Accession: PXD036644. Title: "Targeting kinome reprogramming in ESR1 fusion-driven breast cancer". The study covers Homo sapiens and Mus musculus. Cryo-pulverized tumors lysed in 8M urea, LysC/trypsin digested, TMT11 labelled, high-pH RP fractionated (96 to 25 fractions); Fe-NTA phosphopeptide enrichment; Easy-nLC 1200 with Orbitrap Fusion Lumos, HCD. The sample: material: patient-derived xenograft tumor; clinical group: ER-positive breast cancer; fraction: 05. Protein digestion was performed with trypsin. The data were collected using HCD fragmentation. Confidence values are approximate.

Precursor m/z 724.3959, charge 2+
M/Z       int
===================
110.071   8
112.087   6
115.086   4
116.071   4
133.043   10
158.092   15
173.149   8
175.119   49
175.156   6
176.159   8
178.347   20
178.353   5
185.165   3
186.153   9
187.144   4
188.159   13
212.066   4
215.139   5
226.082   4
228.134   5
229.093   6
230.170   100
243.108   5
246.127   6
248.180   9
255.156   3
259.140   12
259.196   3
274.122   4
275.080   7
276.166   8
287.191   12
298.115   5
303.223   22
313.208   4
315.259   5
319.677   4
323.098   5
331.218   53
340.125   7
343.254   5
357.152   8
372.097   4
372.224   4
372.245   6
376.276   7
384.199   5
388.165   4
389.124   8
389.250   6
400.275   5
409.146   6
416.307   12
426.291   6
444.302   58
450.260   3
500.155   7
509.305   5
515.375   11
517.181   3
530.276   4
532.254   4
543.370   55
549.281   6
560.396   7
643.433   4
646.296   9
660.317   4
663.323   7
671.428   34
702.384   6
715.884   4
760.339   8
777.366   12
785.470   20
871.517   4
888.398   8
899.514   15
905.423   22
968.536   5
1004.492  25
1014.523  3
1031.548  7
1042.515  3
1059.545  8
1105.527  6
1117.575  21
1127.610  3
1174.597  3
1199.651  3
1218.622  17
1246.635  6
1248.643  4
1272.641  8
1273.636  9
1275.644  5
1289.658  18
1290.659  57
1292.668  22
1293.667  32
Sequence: [TMT6plex]-TLVQNNC[Carbamidomethyl]LTR [0.99]
Chemical formula: C57[13C]4H107N18[15N]O19S | Theoretical neutral mass: 1446.7816 Da | Intensity explained: 63% | Cleavages seen: 9 of 9 | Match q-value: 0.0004 | Neutral mass: 1446.777 Da | Residues whose order the peaks leave open: none
Ions assigned:
112.09	Imm-R-NH3
133.04	Imm-C(cam)
158.09	y1-NH3
175.12	y1
187.14	int. LT-CO
215.14	int. LT
228.13	int. VQ
229.09	int. NN
230.17	intact tag
243.11	int. QN
246.13	int. C[Carbamidomethyl]L-CO
259.14	y2-NH3
274.12	int. C[Carbamidomethyl]L
275.08	int. NC[Carbamidomethyl]
276.17	y2
303.22	a1
331.22	b1
357.15	int. QNN
372.22	y3-NH3
388.17	int. NC[Carbamidomethyl]L
389.12	int. NNC[Carbamidomethyl]
389.25	y3
416.31	a2
426.29	b2-H2O
444.30	b2
515.38	a3
517.18	int. QNNC[Carbamidomethyl]
532.25	y4-NH3
543.37	b3
549.28	y4
643.43	a4
646.30	y5-NH3
663.32	y5
671.43	b4
715.88	p-NH3 2+
760.34	y6-NH3
777.37	y6
785.47	b5
871.52	a6
888.40	y7-NH3
899.51	b6
905.42	y7
1004.49	y8
1031.55	a7
1042.52	b7-NH3
1059.55	b7
1117.58	y9